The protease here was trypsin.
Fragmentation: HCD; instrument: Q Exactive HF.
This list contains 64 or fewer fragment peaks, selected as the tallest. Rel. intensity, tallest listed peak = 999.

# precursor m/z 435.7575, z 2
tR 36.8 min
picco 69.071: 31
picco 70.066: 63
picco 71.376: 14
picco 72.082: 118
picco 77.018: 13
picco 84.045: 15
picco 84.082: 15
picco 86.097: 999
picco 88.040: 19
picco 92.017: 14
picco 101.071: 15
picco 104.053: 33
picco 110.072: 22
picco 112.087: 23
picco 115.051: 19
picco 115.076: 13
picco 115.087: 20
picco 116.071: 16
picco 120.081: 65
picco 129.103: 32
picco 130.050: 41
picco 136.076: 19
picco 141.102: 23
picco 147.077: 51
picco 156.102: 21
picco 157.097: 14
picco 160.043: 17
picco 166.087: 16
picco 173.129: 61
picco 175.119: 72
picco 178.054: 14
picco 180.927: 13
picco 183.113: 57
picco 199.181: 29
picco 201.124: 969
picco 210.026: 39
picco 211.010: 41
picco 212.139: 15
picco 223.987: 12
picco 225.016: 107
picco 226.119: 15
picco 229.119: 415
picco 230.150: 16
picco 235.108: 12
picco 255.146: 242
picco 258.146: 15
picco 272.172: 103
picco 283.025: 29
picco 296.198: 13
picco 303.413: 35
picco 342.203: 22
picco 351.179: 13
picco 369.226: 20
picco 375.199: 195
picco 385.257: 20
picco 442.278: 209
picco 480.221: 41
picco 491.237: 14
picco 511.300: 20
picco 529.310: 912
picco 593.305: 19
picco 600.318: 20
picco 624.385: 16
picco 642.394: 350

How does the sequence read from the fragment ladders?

With m/z 435.7575 and charge 2+, the precursor has a neutral mass of 869.500 Da.

y series | from C-terminus | start H2O + H+ (19.018):
y1 175.119: +156.101 = R
y2 272.172: +97.053 = P
y3 385.257: +113.085 = L/I
y4 442.278: +57.021 = G
y5 529.310: +87.032 = S
y6 642.394: +113.084 = L/I
From: last y ion; to: whole peptide (MH+); difference: 228.11 = perhaps D + L/I, or E + V (order unknown)

b ladder (N-terminus first), start = proton (1.007):
b2 229.119: +228.112 = perhaps D + L/I, or E + V, or M + P (order unknown)
b3 342.203: +113.084 = L/I

Sequence with mass gaps: <gap 228.112>LSGLPR. I and L are not distinguished.

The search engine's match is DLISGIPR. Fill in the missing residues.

The gap of 228.112 is DL, calculated 228.111.
Whole peptide: calculated 869.497 Da, measured 869.500.

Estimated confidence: confident
Peak annotations: {"Imm-P": 70.066, "Imm-L/I": 86.097, "a1": 88.040, "Imm-R-NH3": 112.087, "y1": 175.119, "a2": 201.124, "b2": 229.119, "y2-NH3": 255.146, "ISG internal": 258.146, "y2": 272.172, "b3": 342.203, "y3": 385.257, "y4": 442.278, "y5-H2O": 511.300, "y5": 529.310, "y6-H2O": 624.385, "y6": 642.394}